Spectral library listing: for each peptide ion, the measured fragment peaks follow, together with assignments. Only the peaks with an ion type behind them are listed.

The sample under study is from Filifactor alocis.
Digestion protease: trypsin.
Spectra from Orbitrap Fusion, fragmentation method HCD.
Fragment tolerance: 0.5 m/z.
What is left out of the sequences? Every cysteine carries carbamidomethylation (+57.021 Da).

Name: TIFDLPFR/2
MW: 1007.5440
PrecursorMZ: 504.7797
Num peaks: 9
175.24 5 y1
187.06 100 a2
215.12 16 b2
419.18 23 y3
532.28 44 y4
533.40 7 y4+i
647.33 11 y5
794.33 63 y6
795.36 27 y6+i
Confidence in the match: very high

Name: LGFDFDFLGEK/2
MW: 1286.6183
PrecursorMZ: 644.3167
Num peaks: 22
143.04 6 a2
171.01 41 b2
333.11 44 y3
415.21 6 b4-H2O
428.41 10 y7^2
433.24 10 b4
446.10 19 y4
559.14 12 y9^2
593.29 44 y5
594.39 13 y5+i
695.13 10 b6
708.26 30 y6
709.32 9 y6+i
824.31 5 b7-H2O
855.36 79 y7
856.42 21 y7+i
970.31 97 y8
971.47 42 y8+i
1117.38 47 y9
1118.42 25 y9+i
1174.40 100 y10
1175.39 42 y10+i
Confidence in the match: very high

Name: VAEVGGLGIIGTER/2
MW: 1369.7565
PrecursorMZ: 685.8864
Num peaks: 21
143.10 9 a2
157.00 7 y1-H2O
171.05 29 b2
300.12 48 b3
458.30 18 y9^2
462.22 24 y4
495.31 9 b6-H2O
527.24 8 y11-H2O^2
575.16 28 y5
608.33 6 b7-H2O
688.41 7 y6
745.29 60 y7
746.35 19 y7+i
858.48 11 y8
915.45 29 y9
916.49 8 y9+i
972.44 100 y10
973.43 50 y10+i
1071.41 30 y11
1072.50 10 y11+i
1200.50 14 y12
Confidence in the match: very high

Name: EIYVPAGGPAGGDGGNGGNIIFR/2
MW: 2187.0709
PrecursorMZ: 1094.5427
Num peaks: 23
175.14 5 y1
215.18 7 a2
243.10 15 b2
388.11 11 b3-H2O
406.10 36 b3
407.08 6 b3+i
487.19 12 b4-H2O
505.17 17 b4
758.43 11 y7-H2O or y17^2
833.58 9 y19-H2O^2
842.51 100 y19^2
891.98 18 y20^2
1004.36 9 y10
1158.38 18 y12-H2O
1176.56 9 y12
1177.58 7 y12+i
1233.45 12 y13
1234.28 11 y13+i
1401.53 7 y15
1402.58 5 y15+i
1515.48 6 y17
1683.65 29 y19
1684.64 26 y19+i
Confidence in the match: very high

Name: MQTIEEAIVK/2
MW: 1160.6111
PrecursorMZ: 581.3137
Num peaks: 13
147.06 25 y1
243.03 38 b2-NH3
246.16 14 y2
260.09 40 b2
280.11 6 y5^2
344.20 8 b3-NH3
361.00 14 b3
506.85 10 y9-H2O^2
688.36 35 y6
689.32 7 y6+i
902.39 100 y8
903.44 45 y8+i
1030.48 8 y9
Confidence in the match: very high

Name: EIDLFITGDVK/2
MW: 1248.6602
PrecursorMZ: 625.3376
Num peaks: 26
147.07 13 y1
215.13 96 a2
225.09 26 b2-H2O
229.14 8 y2-NH3
243.14 8 b2
246.13 53 y2
340.14 49 b3-H2O
344.09 9 y3-NH3
358.05 25 b3
418.25 18 y4
453.08 35 b4-H2O
454.10 11 b4-H2O+i
471.12 7 b4
519.23 69 y5
520.14 17 y5+i
590.30 9 a5
614.26 8 y6-H2O
632.37 75 y6
633.30 26 y6+i
779.39 100 y7
780.31 40 y7+i
892.42 29 y8
893.55 11 y8+i
1007.43 83 y9
1008.44 40 y9+i
1120.71 7 y10
Confidence in the match: very high